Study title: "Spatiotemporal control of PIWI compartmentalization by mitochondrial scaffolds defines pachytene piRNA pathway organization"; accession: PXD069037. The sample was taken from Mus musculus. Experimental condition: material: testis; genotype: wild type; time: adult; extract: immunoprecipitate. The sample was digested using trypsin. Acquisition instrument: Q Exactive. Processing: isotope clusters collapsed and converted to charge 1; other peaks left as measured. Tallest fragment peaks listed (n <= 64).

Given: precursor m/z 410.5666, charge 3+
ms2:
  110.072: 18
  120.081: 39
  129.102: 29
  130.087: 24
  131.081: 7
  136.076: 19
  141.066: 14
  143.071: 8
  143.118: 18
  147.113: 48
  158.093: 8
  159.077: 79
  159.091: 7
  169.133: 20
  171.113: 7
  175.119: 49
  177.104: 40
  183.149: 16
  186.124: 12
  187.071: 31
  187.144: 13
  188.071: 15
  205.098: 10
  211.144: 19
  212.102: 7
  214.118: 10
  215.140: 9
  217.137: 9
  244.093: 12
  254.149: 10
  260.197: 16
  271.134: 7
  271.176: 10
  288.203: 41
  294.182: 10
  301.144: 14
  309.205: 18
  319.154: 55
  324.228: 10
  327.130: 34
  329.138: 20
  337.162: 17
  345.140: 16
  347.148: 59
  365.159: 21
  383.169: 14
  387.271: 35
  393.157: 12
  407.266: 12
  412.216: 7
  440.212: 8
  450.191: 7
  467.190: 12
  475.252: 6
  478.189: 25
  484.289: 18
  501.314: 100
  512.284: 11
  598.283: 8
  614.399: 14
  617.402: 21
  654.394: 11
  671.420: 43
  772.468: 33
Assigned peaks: y1 = 175.119, y2 = 288.203, y3 = 387.271, y4 = 501.314, y5 = 614.399, y6 = 671.420, y7 = 772.468, b2 = 187.071, b3 = 244.093, b4 = 345.140, y1-NH3 = 158.093, y2-NH3 = 271.176, y4-NH3 = 484.289, y6-NH3 = 654.394, b4-H2O = 327.130, b5-H2O = 440.212, b7-H2O = 598.283, a2 = 159.077, int. GL-CO = 143.118, int. GL = 171.113, int. NV-CO = 186.124, int. TI-CO = 187.144, int. NV = 214.118, int. TI = 215.140
Rank 1: DAGTITGLNVLR
Confidence in the match: 99%
Precursor mass error: +0.3 ppm | Matched intensity: 46% | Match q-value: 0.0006 | Observed mass: 1228.678 Da | Order not fixed by the main ion series: D1-A2